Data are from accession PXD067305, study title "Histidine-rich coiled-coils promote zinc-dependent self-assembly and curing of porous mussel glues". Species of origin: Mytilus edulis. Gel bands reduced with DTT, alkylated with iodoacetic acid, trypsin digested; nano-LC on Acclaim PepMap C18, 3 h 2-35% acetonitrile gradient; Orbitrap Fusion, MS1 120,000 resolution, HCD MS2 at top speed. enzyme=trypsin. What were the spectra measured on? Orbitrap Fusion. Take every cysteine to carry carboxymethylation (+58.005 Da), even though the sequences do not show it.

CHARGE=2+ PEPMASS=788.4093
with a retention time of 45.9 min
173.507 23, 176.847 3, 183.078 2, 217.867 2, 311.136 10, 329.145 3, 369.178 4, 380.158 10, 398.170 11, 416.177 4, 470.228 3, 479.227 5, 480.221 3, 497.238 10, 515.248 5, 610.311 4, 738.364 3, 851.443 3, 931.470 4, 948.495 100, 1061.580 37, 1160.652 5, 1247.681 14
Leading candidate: EAQSVIPLQYGTNR
Confidence: good
Mods: none
Theoretical neutral mass: 1574.8053 Da
Share of listed intensity explained: 78%
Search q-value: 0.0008
Protein match: Transgelin (MEDL_50287, A0A8S3UAI8)
Taxon: Mytilus edulis
Order not fixed by the main ion series: E1-Q3, Q9-R14
Marked peaks: 183.078 b2-H2O, 311.136 b3-H2O, 329.145 b3, 398.170 b4-H2O, 416.177 b4, 497.238 b5-H2O, 515.248 b5, 738.364 y6, 851.443 y7, 931.470 y8-NH3, 948.495 y8, 1061.580 y9, 1160.652 y10, 1247.681 y11